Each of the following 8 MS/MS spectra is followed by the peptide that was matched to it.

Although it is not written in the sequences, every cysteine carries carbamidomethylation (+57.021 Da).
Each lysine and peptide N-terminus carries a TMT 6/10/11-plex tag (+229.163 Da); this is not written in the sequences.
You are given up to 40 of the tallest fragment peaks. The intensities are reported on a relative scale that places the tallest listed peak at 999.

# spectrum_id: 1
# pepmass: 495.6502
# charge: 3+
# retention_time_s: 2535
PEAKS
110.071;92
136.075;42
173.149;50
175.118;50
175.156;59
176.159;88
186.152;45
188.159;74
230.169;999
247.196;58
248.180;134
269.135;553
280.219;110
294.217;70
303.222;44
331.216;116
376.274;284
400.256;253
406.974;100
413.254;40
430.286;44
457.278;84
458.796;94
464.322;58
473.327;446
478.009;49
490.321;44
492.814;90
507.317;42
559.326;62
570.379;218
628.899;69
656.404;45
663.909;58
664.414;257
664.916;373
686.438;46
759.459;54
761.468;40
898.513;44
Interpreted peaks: 376.274 -> y(1) +K, 473.327 -> y(2) +P, 686.438 -> y(4) +NV, 898.513 -> y(6) +PD, 294.217 -> b(1)++ +K, 400.256 -> b(3)++ +PD, 457.278 -> b(4)++ +N, 230.169 -> cleaved tag
Candidate sequences:
1) KPDNVPK - very high, 99%
Mods: only the fixed ones | Molecular formula: C59[13C]12H120N13[15N]3O17 | Error: -2.9 ppm | Measured neutral mass: 1483.929 Da

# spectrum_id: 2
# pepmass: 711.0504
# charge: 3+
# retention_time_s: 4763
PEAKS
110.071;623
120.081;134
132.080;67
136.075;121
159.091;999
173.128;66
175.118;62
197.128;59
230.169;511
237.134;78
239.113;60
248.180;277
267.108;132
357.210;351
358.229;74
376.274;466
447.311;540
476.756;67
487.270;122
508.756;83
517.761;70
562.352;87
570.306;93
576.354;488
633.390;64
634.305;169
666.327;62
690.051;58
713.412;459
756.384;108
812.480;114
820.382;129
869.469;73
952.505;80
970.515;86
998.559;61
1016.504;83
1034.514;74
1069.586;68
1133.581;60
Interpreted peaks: 376.274 -> y(1) +K, 447.311 -> y(2) +A, 576.354 -> y(3) +E, 713.412 -> y(4) +H, 357.210 -> y(4)++, 812.480 -> y(5) +V, 998.559 -> y(6) +W, 358.229 -> b(1) +Q, 487.270 -> b(2) +E, 634.305 -> b(3) +M[Oxidation], 820.382 -> b(4) +W, 1034.514 -> b(6) +LT, 1133.581 -> b(7) +V, 570.306 -> b(3)-CH4SO, 756.384 -> b(4)-CH4SO, 869.469 -> b(5)-CH4SO, 970.515 -> b(6)-CH4SO, 1016.504 -> b(6)-H2O, 1069.586 -> b(7)-CH4SO, 237.134 -> int VH, 239.113 -> int HE-CO, 267.108 -> int HE, 110.071 -> imm(H), 159.091 -> imm(W), 230.169 -> cleaved tag
Candidate sequences:
1) QEM[Oxidation]WLTVWVHEAK - very high, 99%
Mods: oxidation on M3 | Molecular formula: C93[13C]8H153N21[15N]2O25S | Error: -2.1 ppm | Measured neutral mass: 2130.129 Da

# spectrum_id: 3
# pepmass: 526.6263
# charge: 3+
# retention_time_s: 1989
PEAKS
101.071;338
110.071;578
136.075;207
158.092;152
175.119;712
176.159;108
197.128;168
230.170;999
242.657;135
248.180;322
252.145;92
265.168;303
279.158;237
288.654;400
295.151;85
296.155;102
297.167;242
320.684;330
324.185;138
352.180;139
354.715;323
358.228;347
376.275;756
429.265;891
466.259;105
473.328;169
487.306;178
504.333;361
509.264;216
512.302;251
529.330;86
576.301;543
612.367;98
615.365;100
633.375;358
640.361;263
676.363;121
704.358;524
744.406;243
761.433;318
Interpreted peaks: 376.275 -> y(1) +K, 504.333 -> y(2) +Q, 633.375 -> y(3) +E, 761.433 -> y(4) +Q, 358.228 -> b(1) +Q, 429.265 -> b(2) +A, 576.301 -> b(3) +M[Oxidation], 704.358 -> b(4) +Q, 487.306 -> y(2)-NH3, 615.365 -> y(3)-H2O, 744.406 -> y(4)-NH3, 512.302 -> b(3)-CH4SO, 640.361 -> b(4)-CH4SO, 676.363 -> a(4), 101.071 -> imm(Q), 230.170 -> cleaved tag
Candidate sequences:
1) QAM[Oxidation]QIQEQK - very high, 99%
Mods: oxidation on M3 | Molecular formula: C61[13C]8H118N16[15N]2O21S | Error: -4.9 ppm | Measured neutral mass: 1576.857 Da

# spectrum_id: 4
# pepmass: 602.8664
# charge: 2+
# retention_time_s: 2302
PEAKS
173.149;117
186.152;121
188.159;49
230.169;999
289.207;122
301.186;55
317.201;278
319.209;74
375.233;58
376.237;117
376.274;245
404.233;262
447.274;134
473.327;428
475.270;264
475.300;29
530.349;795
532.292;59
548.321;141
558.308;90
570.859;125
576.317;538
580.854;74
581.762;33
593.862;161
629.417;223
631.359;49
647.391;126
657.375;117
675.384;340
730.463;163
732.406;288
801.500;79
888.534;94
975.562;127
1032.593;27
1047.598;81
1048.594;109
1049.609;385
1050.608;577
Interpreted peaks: 376.274 -> y(1) +K, 473.327 -> y(2) +P, 530.349 -> y(3) +G, 629.417 -> y(4) +V, 730.463 -> y(5) +T, 801.500 -> y(6) +A, 888.534 -> y(7) +S, 317.201 -> b(1) +S, 404.233 -> b(2) +S, 475.270 -> b(3) +A, 576.317 -> b(4) +T, 675.384 -> b(5) +V, 732.406 -> b(6) +G, 558.308 -> b(4)-H2O, 657.375 -> b(5)-H2O, 289.207 -> a(1), 376.237 -> a(2), 447.274 -> a(3), 548.321 -> a(4), 647.391 -> a(5), 593.862 -> precursor-H2O++, 230.169 -> cleaved tag
Candidate sequences:
1) SSATVGPK - very high, 99%
Mods: only the fixed ones | Molecular formula: C47[13C]8H95N11[15N]2O16 | Error: -3.8 ppm | Measured neutral mass: 1203.718 Da

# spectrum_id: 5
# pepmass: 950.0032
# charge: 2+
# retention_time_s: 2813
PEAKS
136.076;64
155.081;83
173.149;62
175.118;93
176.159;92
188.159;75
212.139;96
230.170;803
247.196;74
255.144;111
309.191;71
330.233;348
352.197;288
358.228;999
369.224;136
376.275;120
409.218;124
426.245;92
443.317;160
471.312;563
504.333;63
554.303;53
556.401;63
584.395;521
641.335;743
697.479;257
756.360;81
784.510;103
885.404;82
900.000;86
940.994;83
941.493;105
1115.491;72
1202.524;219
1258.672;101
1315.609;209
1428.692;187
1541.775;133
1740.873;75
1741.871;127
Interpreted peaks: 175.118 -> y(1) +R, 369.224 -> y(3) +PP, 426.245 -> y(4) +G, 554.303 -> y(6) +GA, 641.335 -> y(7) +S, 756.360 -> y(8) +D, 885.404 -> y(9) +E, 1115.491 -> y(11) +TE, 1202.524 -> y(12) +S, 1315.609 -> y(13) +L, 1428.692 -> y(14) +L, 1541.775 -> y(15) +I, 358.228 -> b(1) +Q, 471.312 -> b(2) +I, 584.395 -> b(3) +L, 697.479 -> b(4) +L, 784.510 -> b(5) +S, 1258.672 -> b(9), 255.144 -> y(2)-NH3, 352.197 -> y(3)-NH3, 409.218 -> y(4)-NH3, 330.233 -> a(1), 443.317 -> a(2), 556.401 -> a(3), 940.994 -> precursor-H2O++, 941.493 -> precursor-NH3++, 155.081 -> int GP, 230.170 -> cleaved tag
Candidate sequences:
1) QILLSTEEDSGAGPPR - very high, 99%
Mods: only the fixed ones | Molecular formula: C78[13C]4H136N21[15N]O29 | Error: -1.6 ppm | Measured neutral mass: 1897.992 Da

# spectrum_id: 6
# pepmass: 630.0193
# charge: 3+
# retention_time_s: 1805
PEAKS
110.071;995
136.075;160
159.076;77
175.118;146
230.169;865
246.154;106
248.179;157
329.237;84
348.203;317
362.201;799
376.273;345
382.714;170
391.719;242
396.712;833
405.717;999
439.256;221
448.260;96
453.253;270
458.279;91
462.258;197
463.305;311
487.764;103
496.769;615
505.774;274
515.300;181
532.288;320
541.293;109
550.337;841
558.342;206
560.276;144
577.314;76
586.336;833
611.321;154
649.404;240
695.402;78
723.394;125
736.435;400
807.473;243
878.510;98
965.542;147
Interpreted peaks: 376.273 -> y(1) +K, 463.305 -> y(2) +S, 550.337 -> y(3) +S, 649.404 -> y(4) +V, 736.435 -> y(5) +S, 807.473 -> y(6) +A, 878.510 -> y(7) +A, 965.542 -> y(8) +S, 329.237 -> b(1) +V, 458.279 -> b(2) +E, 515.300 -> b(3) +G, 586.336 -> b(4) +A, 723.394 -> b(5) +H, 362.201 -> b(5)++, 405.717 -> b(6)++ +S, 462.258 -> b(7)++ +L, 505.774 -> b(8)++ +S, 541.293 -> b(9)++ +A, 396.712 -> b(6)-H2O++, 453.253 -> b(7)-H2O++, 496.769 -> b(8)-H2O++, 532.288 -> b(9)-H2O++, 611.321 -> b(11)-H2O++, 558.342 -> a(4), 695.402 -> a(5), 159.076 -> int SA, 110.071 -> imm(H), 230.169 -> cleaved tag
Candidate sequences:
1) VEGAHSLSAASVSSK - very high, 99%
Mods: only the fixed ones | Molecular formula: C75[13C]8H140N20[15N]2O27 | Error: -5.6 ppm | Measured neutral mass: 1887.036 Da

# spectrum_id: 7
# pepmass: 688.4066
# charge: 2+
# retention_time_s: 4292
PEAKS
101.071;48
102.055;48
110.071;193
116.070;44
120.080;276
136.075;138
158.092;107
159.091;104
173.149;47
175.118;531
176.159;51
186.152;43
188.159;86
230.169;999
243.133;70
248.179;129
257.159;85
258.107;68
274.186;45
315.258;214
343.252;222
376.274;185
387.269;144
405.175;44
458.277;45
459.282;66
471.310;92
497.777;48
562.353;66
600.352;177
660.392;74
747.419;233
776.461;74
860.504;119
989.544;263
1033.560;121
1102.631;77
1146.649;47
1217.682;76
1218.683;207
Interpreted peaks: 175.118 -> y(1) +R, 274.186 -> y(2) +V, 387.269 -> y(3) +L, 776.461 -> y(6) +FIE, 1033.560 -> y(8) +QE, 343.252 -> b(1) +I, 471.310 -> b(2) +Q, 600.352 -> b(3) +E, 747.419 -> b(4) +F, 860.504 -> b(5) +I, 989.544 -> b(6) +E, 1102.631 -> b(7) +L, 158.092 -> y(1)-NH3, 257.159 -> y(2)-NH3, 315.258 -> a(1), 243.133 -> int IE, 258.107 -> int QE, 405.175 -> int QEF, 101.071 -> imm(Q), 102.055 -> imm(E), 120.080 -> imm(F), 230.169 -> cleaved tag
Candidate sequences:
1) IQEFIELVR - very high, 99%
Mods: only the fixed ones | Molecular formula: C61[13C]4H107N14[15N]O17 | Error: -6.4 ppm | Measured neutral mass: 1374.799 Da

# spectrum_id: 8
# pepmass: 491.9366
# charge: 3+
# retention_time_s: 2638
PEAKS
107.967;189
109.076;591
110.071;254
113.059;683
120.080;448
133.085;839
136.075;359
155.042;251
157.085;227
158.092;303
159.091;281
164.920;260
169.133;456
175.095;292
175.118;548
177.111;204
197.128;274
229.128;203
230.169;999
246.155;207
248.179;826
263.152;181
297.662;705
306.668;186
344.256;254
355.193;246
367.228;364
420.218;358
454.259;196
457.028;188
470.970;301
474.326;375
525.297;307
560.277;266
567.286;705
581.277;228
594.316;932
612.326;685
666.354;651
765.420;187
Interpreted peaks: 175.118 -> y(1) +R, 246.155 -> y(2) +A, 420.218 -> y(4) +SS, 567.286 -> y(5) +F, 666.354 -> y(6) +V, 765.420 -> y(7) +V, 367.228 -> b(1) +H, 454.259 -> b(2) +S, 525.297 -> b(3) +A, 263.152 -> b(3)++, 612.326 -> b(4) +S, 306.668 -> b(4)++, 355.193 -> b(5)++ +P, 158.092 -> y(1)-NH3, 229.128 -> y(2)-NH3, 594.316 -> b(4)-H2O, 297.662 -> b(4)-H2O++, 169.133 -> int PV-CO, 197.128 -> int PV, 110.071 -> imm(H), 120.080 -> imm(F), 230.169 -> cleaved tag
Candidate sequences:
1) HSASPVVFSSAR - very high, 99%
Mods: only the fixed ones | Molecular formula: C62[13C]4H105N18[15N]O19 | Error: -4.0 ppm | Measured neutral mass: 1472.788 Da

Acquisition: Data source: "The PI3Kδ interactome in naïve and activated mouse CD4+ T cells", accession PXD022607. The biological source of the sample is Mus musculus. Sample conditions: material: CD4+ T cell blasts; extract: streptavidin affinity purification; mixed: p110δ-AviTag vs control pull-down, unstimulated vs TCR-stimulated. The digestion used trypsin. Measured on Q Exactive Plus (HCD).